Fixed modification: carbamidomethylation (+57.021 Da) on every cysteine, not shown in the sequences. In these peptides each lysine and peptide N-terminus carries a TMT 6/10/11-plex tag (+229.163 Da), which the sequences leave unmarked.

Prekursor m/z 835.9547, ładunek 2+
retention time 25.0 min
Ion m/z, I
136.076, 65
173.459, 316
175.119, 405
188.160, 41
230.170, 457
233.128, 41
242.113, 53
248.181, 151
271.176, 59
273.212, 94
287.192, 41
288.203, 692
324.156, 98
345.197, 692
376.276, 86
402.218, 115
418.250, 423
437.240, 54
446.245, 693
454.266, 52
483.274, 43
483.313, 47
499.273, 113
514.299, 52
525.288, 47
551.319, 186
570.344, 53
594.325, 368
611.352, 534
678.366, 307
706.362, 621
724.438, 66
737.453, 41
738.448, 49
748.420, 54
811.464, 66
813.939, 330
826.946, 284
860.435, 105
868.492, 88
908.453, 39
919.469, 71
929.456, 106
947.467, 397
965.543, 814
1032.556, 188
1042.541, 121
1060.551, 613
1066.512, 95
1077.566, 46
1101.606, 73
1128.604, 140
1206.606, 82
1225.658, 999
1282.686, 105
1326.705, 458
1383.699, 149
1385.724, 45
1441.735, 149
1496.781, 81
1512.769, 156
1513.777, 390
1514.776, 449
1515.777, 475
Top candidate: DTPYPGSLPPELR
Confidence in the match: confident
Elemental formula: C73[13C]4H120N17[15N]O23
Calculated monoisotopic mass: 1669.8878 Da
Precursor mass error: +4.2 ppm
Backbone bonds with an ion: 11 of 12
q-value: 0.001
Termini: one end was not made by the enzyme
Stretches of unproven order: P10-E11
Annotated peaks: 136.076 [Imm-Y]; 175.119 [y1]; 230.170 [whole tag]; 242.113 [internal PGS]; 271.176 [y2-NH3]; 288.203 [y2]; 324.156 [internal PPE]; 345.197 [b1]; 418.250 [a2]; 437.240 [internal LPPE]; 446.245 [b2]; 483.274 [y9^2+]; 514.299 [y4]; 525.288 [b3-H2O]; 594.325 [y5-NH3]; 611.352 [y5]; 678.366 [a4]; 706.362 [b4]; 724.438 [y6]; 811.464 [y7]; 826.946 [p-H2O^2+]; 860.435 [b6]; 868.492 [y8]; 919.469 [a7]; 929.456 [b7-H2O]; 947.467 [b7]; 965.543 [y9]; 1032.556 [a8]; 1042.541 [b8-H2O]; 1060.551 [b8]; 1128.604 [y10]; 1225.658 [y11]; 1326.705 [y12]; 1383.699 [b11]; 1496.781 [b12]

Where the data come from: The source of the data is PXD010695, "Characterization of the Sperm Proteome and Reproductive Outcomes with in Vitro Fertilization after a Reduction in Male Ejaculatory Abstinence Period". Taxonomy: Homo sapiens. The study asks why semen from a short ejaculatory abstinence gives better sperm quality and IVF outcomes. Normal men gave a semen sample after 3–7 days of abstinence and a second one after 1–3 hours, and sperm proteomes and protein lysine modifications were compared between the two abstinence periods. The sample: material: sperm from semen; clinical group: normal. Digested with trypsin. Measured on Orbitrap Fusion (HCD).